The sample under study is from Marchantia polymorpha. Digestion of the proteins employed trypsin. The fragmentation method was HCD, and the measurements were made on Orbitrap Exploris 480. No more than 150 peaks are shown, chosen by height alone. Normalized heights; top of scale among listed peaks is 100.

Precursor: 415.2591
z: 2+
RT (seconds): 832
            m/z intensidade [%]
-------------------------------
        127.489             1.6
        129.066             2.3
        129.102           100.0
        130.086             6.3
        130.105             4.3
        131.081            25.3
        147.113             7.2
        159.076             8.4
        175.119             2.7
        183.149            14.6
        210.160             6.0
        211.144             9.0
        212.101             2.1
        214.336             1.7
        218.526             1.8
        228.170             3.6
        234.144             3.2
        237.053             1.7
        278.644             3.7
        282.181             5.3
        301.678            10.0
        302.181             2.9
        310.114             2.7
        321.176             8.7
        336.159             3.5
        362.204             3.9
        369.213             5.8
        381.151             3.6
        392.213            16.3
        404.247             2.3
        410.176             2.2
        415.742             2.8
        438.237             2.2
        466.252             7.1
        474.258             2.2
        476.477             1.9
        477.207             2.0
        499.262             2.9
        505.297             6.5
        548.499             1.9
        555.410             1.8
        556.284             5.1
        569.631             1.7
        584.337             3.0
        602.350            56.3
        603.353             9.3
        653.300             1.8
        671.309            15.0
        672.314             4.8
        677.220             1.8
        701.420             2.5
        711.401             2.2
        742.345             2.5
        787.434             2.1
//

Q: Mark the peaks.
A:
y1 +K	147.11
y2 +S	234.14
y3 +S	321.18
y4 +A	392.21
y5 +I	505.30
y6 +P	602.35
y6++	301.68
y7 +V	701.42
b2 +KV	228.17
y1-H2O	129.10
y1-NH3	130.09
y6-H2O	584.34
b2-H2O	210.16
b2-NH3	211.14
int PIA	282.18
int PIAS	369.21
y1-H2O isotope	130.11
y6++ isotope	302.18
y6 isotope	603.35

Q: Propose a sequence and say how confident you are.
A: KVPIASSK (0.99)

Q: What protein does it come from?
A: Cellulose synthase (AXG93_702s1210, A0A176W919), residues 286 to 293.

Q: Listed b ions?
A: b2.